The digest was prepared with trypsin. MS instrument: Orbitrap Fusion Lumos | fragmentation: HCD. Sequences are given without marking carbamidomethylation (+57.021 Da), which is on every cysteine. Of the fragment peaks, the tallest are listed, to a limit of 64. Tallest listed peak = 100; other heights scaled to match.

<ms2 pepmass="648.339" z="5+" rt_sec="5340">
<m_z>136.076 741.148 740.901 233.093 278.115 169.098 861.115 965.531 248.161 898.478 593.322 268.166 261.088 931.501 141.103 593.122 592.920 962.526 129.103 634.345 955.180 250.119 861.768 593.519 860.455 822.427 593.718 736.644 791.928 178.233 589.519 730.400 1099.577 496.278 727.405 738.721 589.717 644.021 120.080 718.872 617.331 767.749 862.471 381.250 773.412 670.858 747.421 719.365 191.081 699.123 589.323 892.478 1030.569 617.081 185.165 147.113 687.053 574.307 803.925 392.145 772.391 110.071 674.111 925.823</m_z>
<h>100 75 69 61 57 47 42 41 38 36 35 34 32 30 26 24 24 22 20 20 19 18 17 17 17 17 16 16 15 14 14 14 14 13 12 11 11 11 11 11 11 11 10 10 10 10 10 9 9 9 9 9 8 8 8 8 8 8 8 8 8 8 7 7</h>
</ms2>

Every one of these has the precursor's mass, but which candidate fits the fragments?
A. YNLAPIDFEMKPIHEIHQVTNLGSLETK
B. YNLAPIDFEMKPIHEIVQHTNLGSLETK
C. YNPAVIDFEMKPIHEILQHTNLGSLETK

Which one? C, YNPAVIDFEMKPIHEILQHTNLGSLETK.

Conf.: very high
Peak assignments: 110.071 is H immonium | 120.080 is F immonium | 129.103 is y(1)-18 | 136.076 is Y immonium | 141.103 is internal PA-28 | 147.113 is y(1) | 169.098 is internal PA | 248.161 is y(2) | 250.119 is a(2) | 261.088 is b(2)-17 | 268.166 is internal PAV | 278.115 is b(2) | 381.250 is internal PAVI | 392.145 is internal DFE | 496.278 is internal PAVID | 592.920 is y(26)^5 | 593.122 is y(26)^5 isotope | 593.322 is y(26)^5 2nd isotope | 593.519 is y(26)^5 3rd isotope | 634.345 is y(6) | 644.021 is y(17)^3 | 670.858 is y(12)^2 | 727.405 is y(13)^2 | 730.400 is y(19)^3 | 747.421 is y(7) | 773.412 is y(20)^3 | 791.928 is y(14)^2 | 822.427 is y(21)^3 | 860.455 is y(15)^2 | 898.478 is y(23)^3 | 931.501 is y(24)^3 | 955.180 is y(25)^3 | 962.526 is y(9) | 965.531 is y(17)^2 | 1099.577 is y(10)